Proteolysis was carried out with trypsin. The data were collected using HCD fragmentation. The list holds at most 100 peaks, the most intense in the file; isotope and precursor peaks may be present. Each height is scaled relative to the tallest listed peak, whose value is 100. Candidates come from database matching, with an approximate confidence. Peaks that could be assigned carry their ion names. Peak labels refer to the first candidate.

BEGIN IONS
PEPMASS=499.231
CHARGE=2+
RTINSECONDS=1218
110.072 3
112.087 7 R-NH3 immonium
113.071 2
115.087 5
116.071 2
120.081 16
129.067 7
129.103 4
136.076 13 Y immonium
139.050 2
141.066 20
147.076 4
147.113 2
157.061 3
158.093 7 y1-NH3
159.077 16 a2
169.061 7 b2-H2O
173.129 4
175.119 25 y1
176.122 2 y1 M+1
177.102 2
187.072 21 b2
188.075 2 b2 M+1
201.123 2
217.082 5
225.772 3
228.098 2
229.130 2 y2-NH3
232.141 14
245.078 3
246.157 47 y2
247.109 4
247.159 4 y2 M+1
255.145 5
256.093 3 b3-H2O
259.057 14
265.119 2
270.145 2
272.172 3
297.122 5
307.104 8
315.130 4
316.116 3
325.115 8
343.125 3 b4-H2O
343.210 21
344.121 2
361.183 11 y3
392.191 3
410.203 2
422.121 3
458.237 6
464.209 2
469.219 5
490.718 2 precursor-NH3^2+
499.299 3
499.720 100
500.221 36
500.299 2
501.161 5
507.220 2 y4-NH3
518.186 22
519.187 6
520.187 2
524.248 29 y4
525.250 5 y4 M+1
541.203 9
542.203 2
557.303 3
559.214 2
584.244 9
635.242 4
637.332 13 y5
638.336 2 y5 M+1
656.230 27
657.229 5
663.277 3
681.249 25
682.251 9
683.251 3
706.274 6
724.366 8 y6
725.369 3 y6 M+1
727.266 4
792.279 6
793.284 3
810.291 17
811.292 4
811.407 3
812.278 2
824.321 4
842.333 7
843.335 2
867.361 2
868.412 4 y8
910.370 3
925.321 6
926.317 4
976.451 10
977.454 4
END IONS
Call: EGSSLYDAR (prob. 99%)
Matched intensity: 30% | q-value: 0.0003 | Observed mass: 996.447 Da | Order taken from the database: none